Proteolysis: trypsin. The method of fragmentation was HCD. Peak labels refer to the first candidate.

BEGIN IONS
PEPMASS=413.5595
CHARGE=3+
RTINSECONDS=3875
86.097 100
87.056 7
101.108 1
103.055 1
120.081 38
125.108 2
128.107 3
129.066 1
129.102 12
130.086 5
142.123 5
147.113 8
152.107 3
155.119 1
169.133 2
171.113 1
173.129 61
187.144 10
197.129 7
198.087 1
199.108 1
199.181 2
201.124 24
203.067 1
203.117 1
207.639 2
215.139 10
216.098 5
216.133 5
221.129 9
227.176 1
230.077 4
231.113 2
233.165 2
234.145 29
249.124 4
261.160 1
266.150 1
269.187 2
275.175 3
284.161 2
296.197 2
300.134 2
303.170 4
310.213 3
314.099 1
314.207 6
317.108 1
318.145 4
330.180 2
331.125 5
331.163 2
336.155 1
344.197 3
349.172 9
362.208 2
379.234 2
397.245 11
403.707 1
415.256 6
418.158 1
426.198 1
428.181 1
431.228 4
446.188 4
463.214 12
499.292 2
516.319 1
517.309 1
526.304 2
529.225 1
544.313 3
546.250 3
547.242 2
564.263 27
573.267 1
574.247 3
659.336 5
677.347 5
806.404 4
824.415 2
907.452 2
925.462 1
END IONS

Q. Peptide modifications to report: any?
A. No.

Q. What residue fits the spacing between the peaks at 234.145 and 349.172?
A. gap=115.027; residue=aspartate (D); residue mass=115.027

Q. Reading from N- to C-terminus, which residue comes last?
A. Lysine, symbol K.

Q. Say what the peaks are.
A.
| m/z | ion |
|---|---|
| 86.10 | imm(L/I) |
| 173.13 | a2 |
| 120.08 | imm(F) |
| 234.15 | y2 |
| 564.26 | y5 |
| 201.12 | b2 |
| 129.10 | y1-H2O |
| 463.21 | y4 |
| 397.25 | b4-H2O |
| 215.14 | internal LT |
| 187.14 | internal LT-CO |
| 349.17 | y3 |
| 221.13 | internal TF-CO |
| 147.11 | y1 |
| 87.06 | imm(N) |
| 197.13 | internal LT-H2O |
| 314.21 | b3 |
| 415.26 | b4 |
| 659.34 | y6-H2O |
| 331.13 | internal TND |
| 677.35 | y6 |
| 216.13 | y2-H2O |
| 216.10 | internal TN |
| 130.09 | y1-NH3 |
| 806.40 | y7-H2O |
| 446.19 | y4-NH3 |
| 230.08 | internal ND |
| 249.12 | internal TF |
| 544.31 | b5-H2O |
| 344.20 | internal LTF-H2O |
| 546.25 | y5-H2O |
| 824.42 | y7 |
| 233.17 | internal FL-CO |
| 362.21 | internal LTF |
| 231.11 | internal TF-H2O |
| 331.16 | y3-H2O |
| 199.18 | internal LL-CO |
| 907.45 | y8-H2O |
| 296.20 | b3-H2O |
| 418.16 | internal TNDS |
| 227.18 | internal LL |
| 403.71 | y7-H2O^2 |
| 101.11 | imm(K) |
| 317.11 | internal NDS |
| 261.16 | internal FL |
| 925.46 | y8 |
| 198.09 | internal TN-H2O |
| 203.07 | internal DS |

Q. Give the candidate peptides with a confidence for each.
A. SLLTFLTNDSK (firm)

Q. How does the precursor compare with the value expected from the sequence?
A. The error is +1.0 ppm, given a calculated m/z of 413.5591.

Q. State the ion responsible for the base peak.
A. At m/z 86.097: imm(L/I), corresponding to the immonium ion of leucine or isoleucine.

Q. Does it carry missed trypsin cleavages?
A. Missed cleavages: none.